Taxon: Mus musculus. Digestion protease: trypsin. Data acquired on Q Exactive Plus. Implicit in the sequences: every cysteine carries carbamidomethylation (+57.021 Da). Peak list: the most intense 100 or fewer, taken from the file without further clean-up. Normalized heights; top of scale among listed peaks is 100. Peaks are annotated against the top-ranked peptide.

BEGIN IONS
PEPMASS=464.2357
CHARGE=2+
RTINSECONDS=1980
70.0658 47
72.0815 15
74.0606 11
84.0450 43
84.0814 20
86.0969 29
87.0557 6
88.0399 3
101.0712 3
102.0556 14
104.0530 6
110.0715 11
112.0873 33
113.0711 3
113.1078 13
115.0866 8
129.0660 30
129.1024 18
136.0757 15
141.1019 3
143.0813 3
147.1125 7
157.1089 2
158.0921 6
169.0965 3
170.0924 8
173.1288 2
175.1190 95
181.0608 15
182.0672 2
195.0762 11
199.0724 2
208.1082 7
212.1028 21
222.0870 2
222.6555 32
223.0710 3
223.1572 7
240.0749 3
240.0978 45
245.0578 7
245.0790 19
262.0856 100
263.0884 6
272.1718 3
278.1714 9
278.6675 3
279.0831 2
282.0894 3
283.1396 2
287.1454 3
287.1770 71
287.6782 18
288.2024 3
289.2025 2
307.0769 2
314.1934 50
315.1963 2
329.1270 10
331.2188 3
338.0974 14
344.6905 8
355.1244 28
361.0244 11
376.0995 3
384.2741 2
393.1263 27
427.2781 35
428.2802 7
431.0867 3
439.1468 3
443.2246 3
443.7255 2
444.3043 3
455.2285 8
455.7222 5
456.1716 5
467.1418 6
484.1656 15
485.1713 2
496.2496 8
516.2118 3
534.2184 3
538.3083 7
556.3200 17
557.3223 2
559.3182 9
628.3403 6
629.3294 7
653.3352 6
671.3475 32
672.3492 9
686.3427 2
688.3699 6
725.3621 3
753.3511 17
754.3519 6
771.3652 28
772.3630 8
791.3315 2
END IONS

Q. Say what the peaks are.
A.
84.0450	a1
86.0969	Imm-L/I
88.0399	Imm-D
101.0712	Imm-Q
102.0556	Imm-E
112.0873	Imm-R-NH3
157.1089	y1-H2O
158.0921	y1-NH3
175.1190	y1
212.1028	a2
222.0870	b2-H2O
223.0710	b2-NH3
240.0978	b2
245.0790	int. DE
278.1714	y4-H2O++
287.1770	y4++
287.6782	y4++ isotope
314.1934	y2-NH3
315.1963	y2-NH3 isotope
331.2188	y2
338.0974	b3-NH3
344.6905	y5++
355.1244	b3
427.2781	y3-NH3
428.2802	y3-NH3 isotope
444.3043	y3
455.2285	parent-H2O++
455.7222	parent-NH3++
456.1716	a4
467.1418	b4-NH3
484.1656	b4
485.1713	b4 isotope
556.3200	y4-NH3
557.3223	y4-NH3 isotope
671.3475	y5-NH3
672.3492	y5-NH3 isotope
688.3699	y5
725.3621	a6
753.3511	b6
754.3519	b6 isotope

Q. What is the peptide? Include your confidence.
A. [Gln->pyro-Glu]-QQDEIRR
Certainty: 0.98

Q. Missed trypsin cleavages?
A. It contains 1, located after R6.